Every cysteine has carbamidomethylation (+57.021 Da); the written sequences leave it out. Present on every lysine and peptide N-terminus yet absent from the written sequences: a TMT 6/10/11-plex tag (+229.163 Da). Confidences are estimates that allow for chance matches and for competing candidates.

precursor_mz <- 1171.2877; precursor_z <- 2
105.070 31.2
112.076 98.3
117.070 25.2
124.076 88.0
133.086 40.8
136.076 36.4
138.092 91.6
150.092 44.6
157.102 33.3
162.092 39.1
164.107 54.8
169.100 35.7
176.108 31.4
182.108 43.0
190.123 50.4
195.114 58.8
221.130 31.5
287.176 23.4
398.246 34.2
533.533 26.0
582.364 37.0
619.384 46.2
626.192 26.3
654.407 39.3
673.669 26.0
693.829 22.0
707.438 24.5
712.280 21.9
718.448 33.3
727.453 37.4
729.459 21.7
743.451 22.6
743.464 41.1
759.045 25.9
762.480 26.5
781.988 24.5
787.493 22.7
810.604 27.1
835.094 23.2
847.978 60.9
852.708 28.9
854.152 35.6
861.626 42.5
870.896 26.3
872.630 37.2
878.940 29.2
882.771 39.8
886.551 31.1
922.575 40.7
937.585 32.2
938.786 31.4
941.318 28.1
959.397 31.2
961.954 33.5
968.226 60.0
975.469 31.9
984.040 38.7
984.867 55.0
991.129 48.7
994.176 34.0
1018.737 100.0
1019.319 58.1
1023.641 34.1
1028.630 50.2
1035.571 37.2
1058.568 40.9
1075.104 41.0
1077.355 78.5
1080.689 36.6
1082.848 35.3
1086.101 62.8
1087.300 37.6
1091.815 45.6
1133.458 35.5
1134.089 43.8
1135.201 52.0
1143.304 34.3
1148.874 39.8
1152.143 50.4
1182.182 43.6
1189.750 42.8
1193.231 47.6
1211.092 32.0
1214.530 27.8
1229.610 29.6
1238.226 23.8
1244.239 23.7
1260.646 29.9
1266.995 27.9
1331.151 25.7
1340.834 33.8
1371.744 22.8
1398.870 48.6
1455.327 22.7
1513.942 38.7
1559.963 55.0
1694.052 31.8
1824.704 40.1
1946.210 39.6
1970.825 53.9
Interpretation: KPKKVAGAATPK
Confidence: 0.55
Other possibilities: none in contention
Observed mass: 2340.561 Da
Peaks accounted for: none made

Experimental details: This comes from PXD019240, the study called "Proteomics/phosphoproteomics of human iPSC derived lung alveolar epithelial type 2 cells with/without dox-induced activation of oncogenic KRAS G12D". Material from Homo sapiens was analysed. The protein sample was treated with trypsin for digestion. Spectra from Q Exactive HF-X. Multiply charged fragments may be listed at their singly charged m/z, since the data were charge-deconvoluted.